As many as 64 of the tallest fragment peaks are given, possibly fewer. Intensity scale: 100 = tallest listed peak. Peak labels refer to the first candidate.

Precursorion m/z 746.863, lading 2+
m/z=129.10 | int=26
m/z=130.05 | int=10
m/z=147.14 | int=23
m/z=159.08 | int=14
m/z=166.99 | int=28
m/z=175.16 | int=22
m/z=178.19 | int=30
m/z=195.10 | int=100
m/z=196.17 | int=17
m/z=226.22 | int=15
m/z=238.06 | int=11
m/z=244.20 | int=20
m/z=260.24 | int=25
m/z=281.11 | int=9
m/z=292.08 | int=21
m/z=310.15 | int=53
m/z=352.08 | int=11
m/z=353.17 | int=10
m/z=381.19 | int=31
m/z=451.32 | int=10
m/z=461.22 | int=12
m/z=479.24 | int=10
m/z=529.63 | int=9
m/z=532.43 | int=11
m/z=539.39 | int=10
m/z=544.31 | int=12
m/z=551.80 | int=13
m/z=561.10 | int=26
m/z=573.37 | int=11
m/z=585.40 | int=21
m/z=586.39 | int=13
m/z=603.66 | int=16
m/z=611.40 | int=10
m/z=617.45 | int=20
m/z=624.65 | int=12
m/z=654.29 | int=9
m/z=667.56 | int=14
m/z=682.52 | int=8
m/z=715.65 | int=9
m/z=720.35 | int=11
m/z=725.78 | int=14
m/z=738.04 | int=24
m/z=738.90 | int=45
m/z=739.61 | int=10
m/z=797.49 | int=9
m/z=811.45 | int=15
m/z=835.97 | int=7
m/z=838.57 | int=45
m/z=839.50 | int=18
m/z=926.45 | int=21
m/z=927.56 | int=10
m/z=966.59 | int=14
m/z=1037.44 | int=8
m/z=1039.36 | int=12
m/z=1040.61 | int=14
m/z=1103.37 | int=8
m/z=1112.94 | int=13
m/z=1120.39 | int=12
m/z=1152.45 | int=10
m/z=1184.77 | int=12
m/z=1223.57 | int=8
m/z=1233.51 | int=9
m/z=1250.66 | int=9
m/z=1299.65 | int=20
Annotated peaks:
147.14	y1
260.24	y2
573.37	y5
839.50	y7
926.45	y8
195.10	b2
310.15	b3
381.19	b4
654.29	b6
1120.39	b10
1233.51	b11
617.45	b11++
129.10	y1-H2O
292.08	b3-H2O
1103.37	b10-NH3
738.04	parent-H2O++
159.08	imm W
927.56	y8 13C
Sequence: GHDAWSEHAELIK - high, 99%
Modified residues: none | Molecular formula: C66H97N19O21 | Calculated monoisotopic mass: 1491.7106 Da | Intensity explained: 39% | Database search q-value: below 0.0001 | Observed mass: 1491.711 Da | Stretches of unproven order: G1-H2, E7-H8, A9-E10

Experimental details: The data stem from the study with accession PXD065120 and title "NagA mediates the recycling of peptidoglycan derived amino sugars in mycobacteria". Taxonomy: Mycolicibacterium smegmatis. Experimental condition: material: whole cells; medium: Middlebrook 7H9; time: mid-exponential phase (OD600 0.8); genotype: wild type. Proteins were subjected to digestion with trypsin. The peptides were measured on Orbitrap Fusion. MS2 resolution: low (0.5 m/z tolerance).